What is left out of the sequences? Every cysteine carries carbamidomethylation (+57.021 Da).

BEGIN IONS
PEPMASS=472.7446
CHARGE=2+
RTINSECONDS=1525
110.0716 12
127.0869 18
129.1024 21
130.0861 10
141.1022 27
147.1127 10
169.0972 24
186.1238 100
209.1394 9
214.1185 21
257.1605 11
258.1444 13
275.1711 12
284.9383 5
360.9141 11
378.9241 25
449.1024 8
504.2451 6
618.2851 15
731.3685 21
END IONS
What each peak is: 147.1127 = y1 +K, 275.1711 = y2 +Q, 504.2451 = y4 +ND, 618.2851 = y5 +N, 731.3685 = y6 +L, 214.1185 = b2 +NV, 129.1024 = y1-H2O, 130.0861 = y1-NH3, 257.1605 = y2-H2O, 258.1444 = y2-NH3, 186.1238 = a2
Potential peptides:
1. NVLNNDQK (secure, 99%)
Mods: none; Elemental formula: C38H65N13O15; Calculated monoisotopic mass: 943.4723 Da; Precursor mass error: +2.5 ppm; Intensity explained: 63%; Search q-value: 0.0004; Source protein: Thrombospondin-4 (THBS4, F7E0P3); Measured neutral mass: 943.475 Da; Order not shown by the fragments: N1-V2, N5-D6

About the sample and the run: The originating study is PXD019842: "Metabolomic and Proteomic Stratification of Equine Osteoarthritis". Sample species: Equus caballus. The sample: material: synovial fluid; extract: ProteoMiner depleted. Enzymatic digestion was performed using trypsin. Acquisition was done on Q Exactive.